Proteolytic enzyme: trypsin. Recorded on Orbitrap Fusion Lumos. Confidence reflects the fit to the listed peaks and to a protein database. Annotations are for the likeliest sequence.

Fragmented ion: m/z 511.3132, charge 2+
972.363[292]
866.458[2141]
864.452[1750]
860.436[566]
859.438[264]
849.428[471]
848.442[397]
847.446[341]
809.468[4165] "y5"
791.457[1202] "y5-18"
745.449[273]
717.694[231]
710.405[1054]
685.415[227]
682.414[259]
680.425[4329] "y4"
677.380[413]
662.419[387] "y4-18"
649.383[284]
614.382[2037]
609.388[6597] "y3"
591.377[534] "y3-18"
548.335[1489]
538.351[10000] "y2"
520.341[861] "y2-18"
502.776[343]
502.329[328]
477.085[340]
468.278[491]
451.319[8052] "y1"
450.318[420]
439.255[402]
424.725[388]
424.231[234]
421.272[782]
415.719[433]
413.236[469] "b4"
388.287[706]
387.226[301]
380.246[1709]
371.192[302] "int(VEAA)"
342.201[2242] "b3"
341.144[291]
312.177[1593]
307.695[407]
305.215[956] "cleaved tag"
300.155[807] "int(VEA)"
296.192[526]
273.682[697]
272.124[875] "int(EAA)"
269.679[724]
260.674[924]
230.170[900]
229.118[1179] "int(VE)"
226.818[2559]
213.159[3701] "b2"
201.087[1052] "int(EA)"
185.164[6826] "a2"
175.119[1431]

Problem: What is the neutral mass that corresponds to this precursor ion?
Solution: It comes to 1020.612 Da, via (m/z − 1.00728) × 2.

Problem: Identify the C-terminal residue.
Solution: That is lysine (K).

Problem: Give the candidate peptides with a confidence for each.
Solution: LVEAASK(tmtpro) (0.98)

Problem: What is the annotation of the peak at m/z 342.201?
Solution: m/z: 342.201 | Ion: b3 | Description: the first 3 residues (LVE), charge 1+

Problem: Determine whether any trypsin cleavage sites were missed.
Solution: None.